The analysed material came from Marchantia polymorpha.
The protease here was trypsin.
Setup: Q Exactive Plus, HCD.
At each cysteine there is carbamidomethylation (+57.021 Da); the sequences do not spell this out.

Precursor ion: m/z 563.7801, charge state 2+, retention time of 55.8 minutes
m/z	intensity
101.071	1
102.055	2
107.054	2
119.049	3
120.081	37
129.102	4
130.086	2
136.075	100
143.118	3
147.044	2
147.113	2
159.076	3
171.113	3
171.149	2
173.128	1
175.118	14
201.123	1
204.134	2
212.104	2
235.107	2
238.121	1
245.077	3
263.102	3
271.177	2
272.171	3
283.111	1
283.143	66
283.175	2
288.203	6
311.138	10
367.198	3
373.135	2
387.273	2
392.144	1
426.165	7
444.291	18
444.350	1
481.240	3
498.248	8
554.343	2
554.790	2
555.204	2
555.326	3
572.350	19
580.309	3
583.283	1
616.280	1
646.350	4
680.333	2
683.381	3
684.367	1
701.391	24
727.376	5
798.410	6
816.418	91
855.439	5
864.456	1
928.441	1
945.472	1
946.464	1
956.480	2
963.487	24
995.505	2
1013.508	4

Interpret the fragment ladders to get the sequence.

The precursor's neutral mass is 1125.546 Da, given m/z 563.7801 and charge 2+.

With water plus a proton (19.018) as the starting point, the y ladder from the C-terminus reads:
y1 175.118: +156.100 = R
y2 288.203: +113.085 = L/I
y3 387.273: +99.070 = V
y4 444.291: +57.018 = G
y5 572.350: +128.059 = Q
y6 701.391: +129.041 = E
y7 816.418: +115.027 = D
y8 963.487: +147.069 = F
Between the last y ion and the whole peptide (MH+): 163.07 = Y

b series (read from the N-terminus; start 1.007, a proton):
b2 311.138: +310.131 = a gap (could be F + Y, in either order)
b3 426.165: +115.027 = D
b4 555.204: +129.039 = E

Record: peptide YFDEQGVIR, matched; mass 1125.545 Da, calculated. The ladders do not distinguish L from I.

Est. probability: 99%
Ions assigned: 175.118 [y1+] | 288.203 [y2+] | 387.273 [y3+] | 444.291 [y4+] | 572.350 [y5+] | 701.391 [y6+] | 816.418 [y7+] | 963.487 [y8+] | 311.138 [b2+] | 426.165 [b3+] | 555.204 [b4+] | 271.177 [y2-NH3+] | 555.326 [y5-NH3+] | 683.381 [y6-H2O+] | 684.367 [y6-NH3+] | 798.410 [y7-H2O+] | 945.472 [y8-H2O+] | 946.464 [y8-NH3+] | 283.143 [a2+] | 235.107 [internal FD-CO] | 245.077 [internal DE] | 263.102 [internal FD] | 373.135 [internal DEQ] | 392.144 [internal FDE] | 101.071 [imm(Q)] | 102.055 [imm(E)] | 120.081 [imm(F)] | 136.075 [imm(Y)]
Probable second peptide in the scan: LGTGAFVNGYK (2+, m/z 563.80): 147.113 [y1+] | 171.113 [b2+] | 367.198 [y3+] | 481.240 [y4+] | 580.309 [y5+] | 646.350 [b7+] | 727.376 [y6+] | 855.439 [y8+] | 956.480 [y9+] | 1013.508 [y10+]